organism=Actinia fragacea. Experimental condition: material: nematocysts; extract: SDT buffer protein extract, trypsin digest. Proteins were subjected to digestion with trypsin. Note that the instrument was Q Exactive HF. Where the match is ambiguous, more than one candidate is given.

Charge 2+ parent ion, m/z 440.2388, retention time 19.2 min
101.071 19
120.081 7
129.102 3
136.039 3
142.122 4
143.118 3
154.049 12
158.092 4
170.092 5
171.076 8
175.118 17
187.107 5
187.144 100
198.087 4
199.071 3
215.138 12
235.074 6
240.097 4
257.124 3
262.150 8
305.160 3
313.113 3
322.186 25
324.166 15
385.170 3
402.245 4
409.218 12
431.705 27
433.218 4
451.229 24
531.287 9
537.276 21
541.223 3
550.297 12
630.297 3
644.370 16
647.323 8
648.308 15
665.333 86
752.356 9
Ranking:
  TIQQFSR (99%)
Elemental formula: C38H62N12O12 | Calculated monoisotopic mass: 878.4610 Da | Mass error: +2.3 ppm | Explained intensity: 62% | Bonds covered: 5 of 6 | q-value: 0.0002 | Protein match: Spectrin alpha chain, non-erythrocytic 1-like (LOC116308157, A0A6P8J9G7) | Residues: 1498-1504 | Neutral mass: 878.463 Da | Order not fixed by the main ion series: T1-I2
Fragment matches:
ion	m/z
immonium Q	101.071
immonium F	120.081
y1-17	158.092
y1	175.118
a2	187.144
b2	215.138
int. QQ	257.124
y2	262.150
y5-18^2	324.166
y3	409.218
y4	537.276
y5-18	647.323
y5-17	648.308
y5	665.333